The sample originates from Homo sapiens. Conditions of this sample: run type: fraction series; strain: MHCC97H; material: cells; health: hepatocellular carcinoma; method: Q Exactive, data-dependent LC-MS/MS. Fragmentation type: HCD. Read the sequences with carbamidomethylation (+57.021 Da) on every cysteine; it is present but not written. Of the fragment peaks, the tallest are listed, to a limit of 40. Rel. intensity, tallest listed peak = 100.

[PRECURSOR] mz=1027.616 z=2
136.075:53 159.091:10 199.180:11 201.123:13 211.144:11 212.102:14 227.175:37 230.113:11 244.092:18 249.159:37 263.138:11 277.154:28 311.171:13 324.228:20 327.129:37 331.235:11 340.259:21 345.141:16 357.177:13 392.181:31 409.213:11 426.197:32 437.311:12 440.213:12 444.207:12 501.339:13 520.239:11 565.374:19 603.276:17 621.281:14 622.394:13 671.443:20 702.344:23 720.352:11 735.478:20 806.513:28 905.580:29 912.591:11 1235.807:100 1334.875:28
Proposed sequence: YLDQTVVPILLQGLAVLAK (prob. 0.99)
Modified residues: none | Molecular formula: C97H164N22O26 | Calculated mass: 2053.2187 Da | Protein match: Protein dpy-30 homolog (DPY30, Q9C005) | Location: 56-74 | Measured neutral mass: 2053.217 Da | Order not fixed by the main ion series: Y1-L2, P8-L10, L11-Q12, G13-L14, A15-V16, L17-K19
Peak annotations:
- y3+, 331.24
- y5+, 501.34
- y7+, 671.44
- y9+, 912.59
- y12+, 1235.81
- y13+, 1334.88
- b2+, 277.15
- b3+, 392.18
- b4+, 520.24
- b5+, 621.28
- b6+, 720.35
- y2-NH3+, 201.12
- b5-H2O+, 603.28
- b6-H2O+, 702.34
- a2+, 249.16
- int(IL-CO), 199.18
- int(PI), 211.14
- int(QT-H2O), 212.10
- int(IL), 227.18
- int(QT), 230.11
- int(DQ), 244.09
- int(PIL), 324.23
- int(DQT-H2O), 327.13
- int(ILL), 340.26
- int(DQT), 345.14
- int(LDQ), 357.18
- int(PILL), 437.31
- int(DQTV), 444.21
- int(PILLQG), 622.39
- imm(Y), 136.08